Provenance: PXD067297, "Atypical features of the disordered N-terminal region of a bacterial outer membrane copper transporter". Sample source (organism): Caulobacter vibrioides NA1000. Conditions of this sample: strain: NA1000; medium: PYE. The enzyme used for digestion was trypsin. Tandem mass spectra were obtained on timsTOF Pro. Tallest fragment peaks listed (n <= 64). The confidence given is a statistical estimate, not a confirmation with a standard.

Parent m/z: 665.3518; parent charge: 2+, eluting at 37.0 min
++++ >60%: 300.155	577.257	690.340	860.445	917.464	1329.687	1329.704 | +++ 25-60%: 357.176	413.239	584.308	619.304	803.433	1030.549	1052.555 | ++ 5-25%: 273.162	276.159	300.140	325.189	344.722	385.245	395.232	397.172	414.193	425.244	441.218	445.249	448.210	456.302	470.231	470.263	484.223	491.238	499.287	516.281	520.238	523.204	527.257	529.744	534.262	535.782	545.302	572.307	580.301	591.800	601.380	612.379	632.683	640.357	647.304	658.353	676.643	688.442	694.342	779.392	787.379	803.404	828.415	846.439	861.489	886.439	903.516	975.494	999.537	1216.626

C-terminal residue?
Arginine, R.

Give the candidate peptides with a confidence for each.
LGEIGGLIEGDTR
How sure: high

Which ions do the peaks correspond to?
b3 300.155; int(GEIG) 357.176; a4 385.245; b4-H2O 395.232; b4 413.239; y4 448.210; b5 470.263; y5 577.257; y11^2 580.301; b7 640.357; y6 690.340; y7 803.433; y8 860.445; y9 917.464; y10 1030.549; y12 1216.626; p 1329.704

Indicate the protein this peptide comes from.
Uncharacterized protein (CCNA_00236, A0A0H3C339), residues 481 to 493.